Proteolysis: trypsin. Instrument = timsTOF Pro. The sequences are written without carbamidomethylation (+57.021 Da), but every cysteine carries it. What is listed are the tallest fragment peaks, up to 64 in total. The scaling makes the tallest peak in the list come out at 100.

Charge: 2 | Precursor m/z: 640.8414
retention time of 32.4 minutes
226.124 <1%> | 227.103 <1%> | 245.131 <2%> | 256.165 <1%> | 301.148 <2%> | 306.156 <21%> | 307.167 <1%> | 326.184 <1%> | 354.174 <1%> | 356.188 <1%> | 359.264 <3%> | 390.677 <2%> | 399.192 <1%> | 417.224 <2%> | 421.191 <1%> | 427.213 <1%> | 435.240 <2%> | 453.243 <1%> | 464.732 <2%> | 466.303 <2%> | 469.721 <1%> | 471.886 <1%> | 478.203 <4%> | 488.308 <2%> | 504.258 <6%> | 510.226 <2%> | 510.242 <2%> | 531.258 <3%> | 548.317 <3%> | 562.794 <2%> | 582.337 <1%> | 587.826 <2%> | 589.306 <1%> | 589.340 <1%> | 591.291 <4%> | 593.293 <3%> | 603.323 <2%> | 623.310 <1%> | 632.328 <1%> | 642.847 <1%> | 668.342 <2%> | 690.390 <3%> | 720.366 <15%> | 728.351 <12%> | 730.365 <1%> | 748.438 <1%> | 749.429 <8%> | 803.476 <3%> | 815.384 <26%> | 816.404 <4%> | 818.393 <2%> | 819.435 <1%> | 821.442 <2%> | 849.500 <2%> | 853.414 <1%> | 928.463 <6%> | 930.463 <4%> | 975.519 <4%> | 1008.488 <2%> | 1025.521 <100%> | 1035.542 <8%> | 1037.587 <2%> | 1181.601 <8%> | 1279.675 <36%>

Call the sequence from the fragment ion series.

The uncharged mass of the precursor at m/z 640.8414 (2+) is 1279.668 Da.

y series, C-terminal residue first, counted from water plus a proton (19.018):
y2 306.156: +287.138 = possibly M + R, or T + W
y3 421.191: +115.035 = D
y4 478.203: +57.012 = G
y5 591.291: +113.088 = L/I
y6 728.351: +137.060 = H
y7 815.384: +87.033 = S
y8 928.463: +113.079 = L/I
y9 1025.521: +97.058 = P
y11 1181.601: +156.080 = possibly G + V
Last y -> MH+ (whole peptide): 99.07 = V

b series, read from the N-terminus, beginning at a proton (1.007):
b? 256.165: +255.158 = possibly R + V
b? 466.303: +210.138 = possibly L/I + P
b? 690.390: +224.087 = possibly H + S
b? 803.476: +113.086 = L/I
b? 975.519: +172.043 = possibly D + G
The whole peptide (MH+ - H2O) lies 287.15 above the last b ion, matching possibly M + R, or T + W

Sequence with mass gaps: V<156.080>PLSHLGD<287.138>. Leu and Ile weigh the same, so both are written L.

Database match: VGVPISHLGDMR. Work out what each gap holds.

- GV: calculated 156.090, observed 156.080
- MR: calculated 287.142, observed 287.138
Total: 1279.671 Da calculated, 1279.668 Da from the precursor.

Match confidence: firm
Peak annotations: 1025.521 (y_9), 815.384 (y_7), 306.156 (y_2), 728.351 (y_6), 1181.601 (y_11), 504.258 (y_9-H2O^2+), 928.463 (y_8), 591.291 (y_5), 975.519 (b_10), 478.203 (y_4), 690.390 (b_7), 548.317 (internal PISHL), 803.476 (b_8), 562.794 (y_10^2+), 464.732 (y_8^2+), 466.303 (b_5), 1008.488 (y_9-NH3), 632.328 (precursor-NH3^2+), 421.191 (y_3), 399.192 (y_7-H2O^2+), 256.165 (b_3)
Probable co-eluting peptide: DKGMVPYEIVK, 2+, precursor 639.84. Ions: 301.148 (b_3), 359.264 (y_3), 488.308 (y_4), 531.258 (b_5)